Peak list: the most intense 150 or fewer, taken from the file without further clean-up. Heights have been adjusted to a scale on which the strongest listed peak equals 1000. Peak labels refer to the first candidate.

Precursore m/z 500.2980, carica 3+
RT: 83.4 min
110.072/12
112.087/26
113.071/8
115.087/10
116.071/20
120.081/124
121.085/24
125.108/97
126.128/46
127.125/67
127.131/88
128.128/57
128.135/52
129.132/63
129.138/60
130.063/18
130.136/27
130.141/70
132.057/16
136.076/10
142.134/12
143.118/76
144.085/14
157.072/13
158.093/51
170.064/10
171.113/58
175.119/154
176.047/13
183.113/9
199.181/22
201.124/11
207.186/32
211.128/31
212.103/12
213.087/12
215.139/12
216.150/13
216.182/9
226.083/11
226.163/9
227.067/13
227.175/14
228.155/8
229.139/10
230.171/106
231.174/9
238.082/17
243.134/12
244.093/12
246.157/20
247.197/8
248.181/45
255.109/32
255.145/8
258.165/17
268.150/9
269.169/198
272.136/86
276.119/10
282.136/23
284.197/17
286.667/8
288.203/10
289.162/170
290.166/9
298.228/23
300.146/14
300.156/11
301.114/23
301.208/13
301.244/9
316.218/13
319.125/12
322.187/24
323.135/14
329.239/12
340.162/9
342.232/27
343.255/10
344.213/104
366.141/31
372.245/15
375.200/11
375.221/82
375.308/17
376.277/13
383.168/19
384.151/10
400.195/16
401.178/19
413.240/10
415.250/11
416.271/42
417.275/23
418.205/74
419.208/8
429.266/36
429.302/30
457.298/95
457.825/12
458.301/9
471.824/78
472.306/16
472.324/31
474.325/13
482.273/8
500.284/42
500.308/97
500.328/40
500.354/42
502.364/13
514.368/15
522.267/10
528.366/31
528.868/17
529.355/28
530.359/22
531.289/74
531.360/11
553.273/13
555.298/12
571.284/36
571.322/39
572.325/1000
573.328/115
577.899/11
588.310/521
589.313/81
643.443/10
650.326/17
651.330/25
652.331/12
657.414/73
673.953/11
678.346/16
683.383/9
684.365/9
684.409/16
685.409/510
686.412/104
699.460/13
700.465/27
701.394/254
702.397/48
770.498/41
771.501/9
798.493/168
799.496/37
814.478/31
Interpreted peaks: y1+ +R at 175.119, y2+ +N at 289.162, y3+ +E at 418.205, y4+ +L at 531.289, y5+ +G at 588.310, y6+ +L at 701.394, y7+ +L at 814.478, b1+ +(tmt)-N at 344.213, b2+ +L at 457.298, b3+ +D at 572.325, b4+ +L at 685.409, b5+ +L at 798.493, y1-NH3+ at 158.093, y2-NH3+ at 272.136, y3-H2O+ at 400.195, y3-NH3+ at 401.178, y5-NH3+ at 571.284, y6-H2O+ at 683.383, y6-NH3+ at 684.365, b3-NH3+ at 555.298, a1+ at 316.218, a2+ at 429.302, a4+ at 657.414, a5+ at 770.498, int LG-CO at 143.118, int LG at 171.113, int LL-CO at 199.181, int LE-CO at 215.139, int EN-H2O at 226.083, int LL at 227.175, int LE at 243.134, int EN at 244.093, int LLG at 284.197, int GLE at 300.156, int LGLE at 413.240, immonium R-NH3 at 112.087, whole tag at 230.171, reporter ion at 126.128, reporter ion at 127.125, reporter ion at 127.131, reporter ion at 128.128, reporter ion at 128.135, reporter ion at 129.132, reporter ion at 129.138, reporter ion at 130.136, reporter ion at 130.141, whole tag M+1 at 231.174, y2+ M+1 at 290.166, y3+ M+1 at 419.208, b2+ M+1 at 458.301, b3+ M+1 at 573.328, y5+ M+1 at 589.313, b4+ M+1 at 686.412, y6+ M+1 at 702.397, a5+ M+1 at 771.501, b5+ M+1 at 799.496
Peptide call: (tmt)-NLDLLLGLENR - confident
Elemental formula: C63[13C]4H116N17[15N]O20
Share of listed intensity explained: 69%
Bonds covered: 10 of 10
Protein match: Septum site-determining protein MinD (Synpcc7942_0896, Q31PU3)
Residues: 45-55
Organism: Synechococcus elongatus
Precursor neutral mass: 1497.872 Da
Order not fixed by the main ion series: none
Looks chimeric with: (tmt)-VSILGFGAFEAR (3+, m/z 499.29): y2+ at 246.157, y3+ at 375.200, b2+ at 416.271, y4+ at 522.267, b3+ at 529.355, y6+ at 650.326, b5+ at 699.460

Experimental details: Organism: Synechococcus elongatus PCC 7942 = FACHB-805. The study installs and optimizes an orthogonal degron system for inducible, controlled protein degradation in the cyanobacterium Synechococcus elongatus PCC 7942. Proteome-wide effects were assessed by TMT-labelled quantitative proteomics comparing uninduced cultures with cultures induced for 2 h and 4 h, three replicates each, all multiplexed in one run. Sample details: strain: PCC 7942; method: TMT labelling, nanoLC-MS/MS Q Exactive HF-X, HCD DDA; mixed conditions: uninduced, 2 h induced, 4 h induced degron system (3 replicates each). Peptides were produced with trypsin as the protease.